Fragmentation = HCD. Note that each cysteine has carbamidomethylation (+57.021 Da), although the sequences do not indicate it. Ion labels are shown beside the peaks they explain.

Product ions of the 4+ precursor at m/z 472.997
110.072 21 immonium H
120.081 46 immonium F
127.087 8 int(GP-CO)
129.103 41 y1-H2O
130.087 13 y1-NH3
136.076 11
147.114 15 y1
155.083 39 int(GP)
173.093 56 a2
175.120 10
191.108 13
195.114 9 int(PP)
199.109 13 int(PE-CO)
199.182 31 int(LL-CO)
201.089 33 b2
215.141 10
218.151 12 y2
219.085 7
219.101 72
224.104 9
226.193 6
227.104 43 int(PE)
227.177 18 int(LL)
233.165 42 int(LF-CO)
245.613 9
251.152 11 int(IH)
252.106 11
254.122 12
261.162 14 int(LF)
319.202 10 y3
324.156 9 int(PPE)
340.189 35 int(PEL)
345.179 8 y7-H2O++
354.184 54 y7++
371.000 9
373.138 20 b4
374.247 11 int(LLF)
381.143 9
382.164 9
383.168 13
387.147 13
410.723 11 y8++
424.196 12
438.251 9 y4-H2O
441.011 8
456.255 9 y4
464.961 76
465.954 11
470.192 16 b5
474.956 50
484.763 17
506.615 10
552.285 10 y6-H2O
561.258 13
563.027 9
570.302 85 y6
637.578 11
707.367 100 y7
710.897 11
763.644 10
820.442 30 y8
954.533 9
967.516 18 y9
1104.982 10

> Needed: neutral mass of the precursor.
The expression (m/z − 1.00728) × 4 evaluates to 1887.959 Da.

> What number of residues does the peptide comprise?
18 amino acid residues.

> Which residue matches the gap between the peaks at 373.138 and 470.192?
A gap of 97.054 fits proline (P), residue mass 97.053.

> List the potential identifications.
#1 AEDGPPELLFIHGGHTAK (prob. 99%)

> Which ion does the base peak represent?
At m/z 707.367 the ion is y7, which denotes the last 7 residues (HGGHTAK), charge 1+.

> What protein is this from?
Histone-binding protein RBBP4 (RBBP4, Q09028), residues 359 to 376 (not unique: other genes encoding it, 1).

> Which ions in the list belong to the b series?
b2, b4 and b5.